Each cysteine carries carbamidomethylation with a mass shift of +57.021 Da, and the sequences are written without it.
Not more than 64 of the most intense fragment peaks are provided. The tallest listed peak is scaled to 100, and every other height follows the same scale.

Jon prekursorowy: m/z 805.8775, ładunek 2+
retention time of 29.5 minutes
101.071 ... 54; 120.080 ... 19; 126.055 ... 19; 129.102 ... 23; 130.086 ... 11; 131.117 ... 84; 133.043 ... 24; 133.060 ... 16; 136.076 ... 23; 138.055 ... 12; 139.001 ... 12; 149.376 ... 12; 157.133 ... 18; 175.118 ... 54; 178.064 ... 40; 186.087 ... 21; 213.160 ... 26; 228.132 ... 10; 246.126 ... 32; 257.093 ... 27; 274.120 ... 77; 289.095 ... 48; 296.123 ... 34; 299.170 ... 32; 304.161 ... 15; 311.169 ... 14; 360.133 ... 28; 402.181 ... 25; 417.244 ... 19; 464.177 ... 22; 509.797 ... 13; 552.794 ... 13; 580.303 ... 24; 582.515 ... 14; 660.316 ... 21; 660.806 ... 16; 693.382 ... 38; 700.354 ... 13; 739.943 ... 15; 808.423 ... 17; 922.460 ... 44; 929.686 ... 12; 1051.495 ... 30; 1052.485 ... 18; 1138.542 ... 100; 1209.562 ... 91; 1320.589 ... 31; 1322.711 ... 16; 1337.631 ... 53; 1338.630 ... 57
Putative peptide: ICQASENDLYLER (confidence 0.99)
Chemical formula: C67H107N19O25S | Precursor mass error: -0.1 ppm | Protein match: Dynein axonemal assembly factor 5 (DNAAF5, Q86Y56) | Protein's organism: Homo sapiens | Observed mass: 1609.740 Da
Marked peaks:
  175.118 y(1)
  304.161 y(2)
  417.244 y(3)
  580.303 y(4)
  693.382 y(5)
  808.423 y(6)
  922.460 y(7)
  1051.495 y(8)
  1138.542 y(9)
  1209.562 y(10)
  1337.631 y(11)
  274.120 b(2)
  402.181 b(3)
  1320.589 y(11)-17
  660.316 y(11)-18^2+
  660.806 y(11)-17^2+
  246.126 a(2)
  289.095 int(CQ)
  360.133 int(CQA)
  101.071 Q immonium
  133.043 C(cam) immonium
  136.076 Y immonium
  1338.630 y(11) 13C

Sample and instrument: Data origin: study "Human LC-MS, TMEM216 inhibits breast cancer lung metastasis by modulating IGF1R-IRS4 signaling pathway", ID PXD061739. Organism: Homo sapiens. The sample: strain: 293FT; material: cells; genotype: Flag-TMEM216 expression; treatment: Flag pull-down, bait TMEM216; extract: anti-Flag affinity eluate, SDS-PAGE gel band. Protein digestion was performed with trypsin. Acquired on Q Exactive with HCD.